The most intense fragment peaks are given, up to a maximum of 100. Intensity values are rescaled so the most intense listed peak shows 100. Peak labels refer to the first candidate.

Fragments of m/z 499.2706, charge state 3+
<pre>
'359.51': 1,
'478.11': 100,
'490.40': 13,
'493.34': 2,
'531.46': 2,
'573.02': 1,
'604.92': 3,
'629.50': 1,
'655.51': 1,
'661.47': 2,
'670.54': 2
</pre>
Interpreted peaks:
604.92 b8^2
531.46 b7^2
493.34 prec-18^3
Assignment: [+229.1629]-TRANPYEM[+15.9949]IR
ID confidence: 90%
Modifications: a TMT 6/10/11-plex tag on the N-terminus and oxidation on M8
Chemical formula: C61[13C]4H107N18[15N]O19S
Calculated monoisotopic mass: 1494.7816 Da
Precursor mass error: +5.6 ppm
Matched intensity: 5%
Backbone bonds with an ion: 2 of 9
Protein: Cap-specific mRNA (nucleoside-2'-O-)-methyltransferase 1 (CMTR1, Q8N1G2)
Precursor neutral mass: 1494.790 Da

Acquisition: The sample was sourced from Homo sapiens. Proteolysis was carried out with trypsin. Fragmentation was carried out by CID, with Orbitrap Fusion Lumos as the instrument. Fragment tolerance: 0.5 m/z.